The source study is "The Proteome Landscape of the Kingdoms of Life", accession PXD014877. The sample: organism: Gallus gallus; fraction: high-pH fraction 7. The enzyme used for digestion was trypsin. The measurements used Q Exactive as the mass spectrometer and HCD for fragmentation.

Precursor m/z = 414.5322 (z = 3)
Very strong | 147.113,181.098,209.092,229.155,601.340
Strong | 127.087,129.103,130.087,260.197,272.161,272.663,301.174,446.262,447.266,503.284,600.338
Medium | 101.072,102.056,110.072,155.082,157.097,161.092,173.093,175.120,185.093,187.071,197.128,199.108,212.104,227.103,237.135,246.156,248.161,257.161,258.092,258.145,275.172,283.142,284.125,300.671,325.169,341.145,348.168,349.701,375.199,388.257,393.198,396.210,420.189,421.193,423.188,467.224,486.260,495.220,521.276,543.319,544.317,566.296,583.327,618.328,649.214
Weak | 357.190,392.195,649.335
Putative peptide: HVEEEPC[Carbamidomethyl]ITK
Probability correct: 0.90
PTMs: carbamidomethylation on C7
Formula: C52H84N14O19S
Calculated monoisotopic mass: 1240.5758 Da
Error: -0.8 ppm
Intensity explained: 18%
Cleavages seen: 6 of 9
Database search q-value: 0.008
From protein: Cell growth-regulating nucleolar protein (LYAR, A0A8V0Y4W0)
Organism: Gallus gallus
Precursor neutral mass: 1240.575 Da
Order not fixed by the main ion series: H1-V2, C7-I8
Fragment assignments:
102.056  immonium E
110.072  immonium H
129.103  y1-H2O
130.087  y1-NH3
147.113  y1
237.135  b2
248.161  y2
348.168  b3-H2O
467.224  a4
495.220  b4
521.276  y4
618.328  y5